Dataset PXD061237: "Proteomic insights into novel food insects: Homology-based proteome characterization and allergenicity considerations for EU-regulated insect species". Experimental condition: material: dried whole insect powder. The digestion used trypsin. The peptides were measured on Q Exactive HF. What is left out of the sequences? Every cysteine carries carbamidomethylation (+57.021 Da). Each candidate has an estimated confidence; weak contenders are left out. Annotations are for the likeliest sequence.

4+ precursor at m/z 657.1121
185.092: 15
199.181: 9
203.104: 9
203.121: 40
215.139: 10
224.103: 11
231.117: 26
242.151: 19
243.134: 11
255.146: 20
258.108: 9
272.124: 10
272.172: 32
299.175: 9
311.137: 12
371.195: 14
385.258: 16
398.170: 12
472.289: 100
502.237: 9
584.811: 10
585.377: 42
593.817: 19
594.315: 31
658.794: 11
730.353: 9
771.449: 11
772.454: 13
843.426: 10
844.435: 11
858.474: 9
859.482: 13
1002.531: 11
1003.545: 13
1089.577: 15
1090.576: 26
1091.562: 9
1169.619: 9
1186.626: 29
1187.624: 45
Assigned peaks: 272.172 = y2, 385.258 = y3, 472.289 = y4, 585.377 = y5, 771.449 = y6, 858.474 = y7, 1002.531 = y9, 1089.577 = y10, 1186.626 = y11, 593.817 = y11^2+, 231.117 = b2, 502.237 = b5, 730.353 = b7, 843.426 = b8, 255.146 = y2-NH3, 584.811 = y11-H2O^2+, 203.121 = a2, 185.092 = PS internal, 215.139 = EL-CO internal, 242.151 = GAI internal, 243.134 = EL internal, 258.108 = EGA internal, 272.124 = VDG internal, 371.195 = VDGV internal
Candidate sequences: {"VMVDGVELLEGAILPSGSSWLSLPR": 0.99}
Modifications: none | Share of listed intensity explained: 67% | Cleavages seen: 13 of 24 | Protein: Vitellogenin A (VgA, A0A1L5LBJ0) | Observed mass: 2624.419 Da